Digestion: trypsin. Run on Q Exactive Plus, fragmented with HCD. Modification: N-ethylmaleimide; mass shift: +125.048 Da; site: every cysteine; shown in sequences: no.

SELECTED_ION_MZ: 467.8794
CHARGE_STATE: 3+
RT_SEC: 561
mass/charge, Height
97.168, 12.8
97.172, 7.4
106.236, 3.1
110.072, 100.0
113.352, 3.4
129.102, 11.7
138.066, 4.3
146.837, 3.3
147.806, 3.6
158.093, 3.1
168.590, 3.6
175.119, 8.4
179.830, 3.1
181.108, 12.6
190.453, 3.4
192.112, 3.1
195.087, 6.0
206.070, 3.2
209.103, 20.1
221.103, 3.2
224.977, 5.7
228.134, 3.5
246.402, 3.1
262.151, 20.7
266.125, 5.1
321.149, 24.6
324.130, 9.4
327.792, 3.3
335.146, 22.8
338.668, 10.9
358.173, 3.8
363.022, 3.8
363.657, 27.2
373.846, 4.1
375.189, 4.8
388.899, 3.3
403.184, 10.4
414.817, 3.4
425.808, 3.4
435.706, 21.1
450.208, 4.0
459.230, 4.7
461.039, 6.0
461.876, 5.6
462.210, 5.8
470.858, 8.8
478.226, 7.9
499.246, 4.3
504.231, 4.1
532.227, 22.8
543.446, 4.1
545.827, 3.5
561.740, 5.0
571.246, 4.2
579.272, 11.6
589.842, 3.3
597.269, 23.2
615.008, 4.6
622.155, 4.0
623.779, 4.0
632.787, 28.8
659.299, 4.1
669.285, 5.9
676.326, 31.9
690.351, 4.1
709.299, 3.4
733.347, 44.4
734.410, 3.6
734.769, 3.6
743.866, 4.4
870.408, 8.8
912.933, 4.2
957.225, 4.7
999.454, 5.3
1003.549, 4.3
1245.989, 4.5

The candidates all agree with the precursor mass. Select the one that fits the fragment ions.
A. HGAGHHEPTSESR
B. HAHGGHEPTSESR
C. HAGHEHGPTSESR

HAGHEHGPTSESR, listed as C.

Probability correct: 99%
Ion assignments: 110.072 = Imm-H | 158.093 = y1-NH3 | 175.119 = y1 | 181.108 = a2 | 195.087 = internal-GH | 209.103 = b2 | 262.151 = y2 | 266.125 = b3 | 324.130 = internal-GHE | 335.146 = b6++ | 338.668 = y6++ | 358.173 = y7-H2O++ | 363.657 = b7++ | 375.189 = a4 | 403.184 = b4 | 435.706 = y8++ | 461.876 = precursor-H2O+++ | 462.210 = precursor-NH3+++ | 478.226 = y4 | 504.231 = a5 | 532.227 = b5 | 561.740 = b11-H2O++ | 579.272 = y5 | 597.269 = y11++ | 623.779 = y12-H2O++ | 632.787 = y12++ | 659.299 = y6-NH3 | 669.285 = b6 | 676.326 = y6 | 733.347 = y7 | 870.408 = y8 | 999.454 = y9